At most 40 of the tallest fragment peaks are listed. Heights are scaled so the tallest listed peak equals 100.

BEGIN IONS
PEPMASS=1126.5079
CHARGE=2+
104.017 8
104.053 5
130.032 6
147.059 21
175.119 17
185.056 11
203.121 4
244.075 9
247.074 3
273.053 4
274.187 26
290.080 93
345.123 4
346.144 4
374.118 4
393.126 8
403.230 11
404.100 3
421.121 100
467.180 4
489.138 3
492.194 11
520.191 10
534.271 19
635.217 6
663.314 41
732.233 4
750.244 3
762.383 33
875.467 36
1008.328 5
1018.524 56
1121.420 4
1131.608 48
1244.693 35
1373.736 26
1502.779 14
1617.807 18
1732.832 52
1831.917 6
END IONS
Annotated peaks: 175.119 is y1, 274.187 is y2, 403.230 is y3, 534.271 is y4, 663.314 is y5, 762.383 is y6, 875.467 is y7, 1018.524 is y8, 1131.608 is y9, 1244.693 is y10, 1373.736 is y11, 1502.779 is y12, 1617.807 is y13, 1732.832 is y14, 1831.917 is y15, 290.080 is b2, 421.121 is b3, 520.191 is b4, 635.217 is b5, 750.244 is b6, 1008.328 is b8, 1121.420 is b9, 732.233 is b6-H2O, 147.059 is a1, 393.126 is a3, 492.194 is a4, 247.074 is int(DM), 346.144 is int(DMV), 374.118 is int(DEE), 104.053 is M immonium
Candidate peptides:
#1 C[+71.0371]DMVDDEELLE[+14.0157]LVEMEVR [uncertain, 40%]
#2 anything else [uncertain, 60%]

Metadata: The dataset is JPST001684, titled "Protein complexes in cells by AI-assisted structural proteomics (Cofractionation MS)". Derived from Bacillus subtilis subsp. subtilis str. 168. Recorded for this sample: strain: 168. The proteins had been digested by trypsin. Acquisition instrument: Q Exactive.